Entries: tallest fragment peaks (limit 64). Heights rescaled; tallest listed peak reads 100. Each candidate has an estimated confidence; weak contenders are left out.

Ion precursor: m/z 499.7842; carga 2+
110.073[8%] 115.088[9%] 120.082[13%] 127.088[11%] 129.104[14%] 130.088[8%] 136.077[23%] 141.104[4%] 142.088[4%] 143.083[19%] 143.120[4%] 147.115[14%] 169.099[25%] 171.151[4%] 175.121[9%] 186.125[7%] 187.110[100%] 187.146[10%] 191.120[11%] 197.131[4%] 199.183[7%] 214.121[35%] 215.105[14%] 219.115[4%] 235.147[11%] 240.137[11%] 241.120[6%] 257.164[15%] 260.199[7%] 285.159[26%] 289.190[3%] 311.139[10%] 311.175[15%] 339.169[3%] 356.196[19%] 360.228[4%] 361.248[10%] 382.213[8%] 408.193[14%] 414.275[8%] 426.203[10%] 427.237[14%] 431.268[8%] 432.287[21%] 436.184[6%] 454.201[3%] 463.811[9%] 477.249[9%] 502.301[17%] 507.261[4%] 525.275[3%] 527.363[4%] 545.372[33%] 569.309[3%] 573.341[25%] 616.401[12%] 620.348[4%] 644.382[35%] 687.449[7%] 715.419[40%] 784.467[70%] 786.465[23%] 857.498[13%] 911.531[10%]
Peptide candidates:
- [Acetyl]-VAAAAAAAAAAK [99%]
Modified residues: acetylation on the N-terminus | Theoretical neutral mass: 997.5556 Da | Matched intensity: 23% | Source protein: LIM/homeobox protein Lhx2 (LHX2, P50458) | Measured neutral mass: 997.554 Da | Order not fixed by the main ion series: none
Interpreted peaks:
y1-18: 129.104
y1-17: 130.088
b1: 142.088
y1: 147.115
y3: 289.190
y4: 360.228
y5: 431.268
y6: 502.301
y7: 573.341
y8: 644.382
y9: 715.419
y10: 786.465
y11: 857.498

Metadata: This one is from Homo sapiens. Fragmentation was carried out by HCD.